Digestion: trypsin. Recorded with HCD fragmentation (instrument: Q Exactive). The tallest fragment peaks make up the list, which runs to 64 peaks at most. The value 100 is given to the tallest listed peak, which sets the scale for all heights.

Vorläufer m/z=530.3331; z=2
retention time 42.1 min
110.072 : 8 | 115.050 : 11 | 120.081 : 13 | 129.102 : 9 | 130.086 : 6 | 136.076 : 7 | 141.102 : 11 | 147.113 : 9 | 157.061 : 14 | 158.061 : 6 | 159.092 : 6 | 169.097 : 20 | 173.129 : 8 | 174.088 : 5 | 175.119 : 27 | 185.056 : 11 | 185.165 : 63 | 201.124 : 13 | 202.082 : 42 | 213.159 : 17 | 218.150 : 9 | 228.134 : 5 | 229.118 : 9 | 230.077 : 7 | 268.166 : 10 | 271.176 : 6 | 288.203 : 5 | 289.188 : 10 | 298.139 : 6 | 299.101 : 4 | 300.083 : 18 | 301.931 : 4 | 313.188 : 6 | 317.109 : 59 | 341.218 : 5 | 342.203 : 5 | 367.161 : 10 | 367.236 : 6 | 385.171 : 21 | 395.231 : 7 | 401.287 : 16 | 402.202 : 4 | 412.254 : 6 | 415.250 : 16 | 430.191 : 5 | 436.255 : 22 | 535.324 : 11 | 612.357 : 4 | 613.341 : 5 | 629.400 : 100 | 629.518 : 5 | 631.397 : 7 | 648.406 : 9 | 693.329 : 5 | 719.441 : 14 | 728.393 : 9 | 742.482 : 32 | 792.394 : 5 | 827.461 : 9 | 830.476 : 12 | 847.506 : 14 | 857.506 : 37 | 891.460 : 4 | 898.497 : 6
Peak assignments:
m/z 147.113: y1
m/z 218.150: y2
m/z 289.188: y3
m/z 436.255: y4
m/z 535.324: y5
m/z 268.166: y5++
m/z 648.406: y6
m/z 719.441: y7
m/z 847.506: y8
m/z 213.159: b2
m/z 341.218: b3
m/z 412.254: b4
m/z 129.102: y1-H2O
m/z 130.086: y1-NH3
m/z 201.124: y2-NH3
m/z 271.176: y3-H2O
m/z 830.476: y8-NH3
m/z 395.231: b4-NH3
m/z 185.165: a2
m/z 313.188: int(QAL)
m/z 120.081: imm(F)
Best hit: LVQALVFAAK
Estimated confidence: secure, 99%
Elemental formula: C51H86N12O12 | Calculated monoisotopic mass: 1058.6488 Da | Error: +2.7 ppm | Share of listed intensity explained: 31% | Backbone bonds with an ion: 8 of 9 | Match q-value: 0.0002 | Neutral mass: 1058.652 Da | Stretches of unproven order: L1-V2
Looks chimeric with: SNDIVEILR [z=2] - y1 175.119, b2 202.082, y2 288.203, b3 317.109, y3 401.287, b4 430.191, y5 629.400, y6 742.482, y7 857.506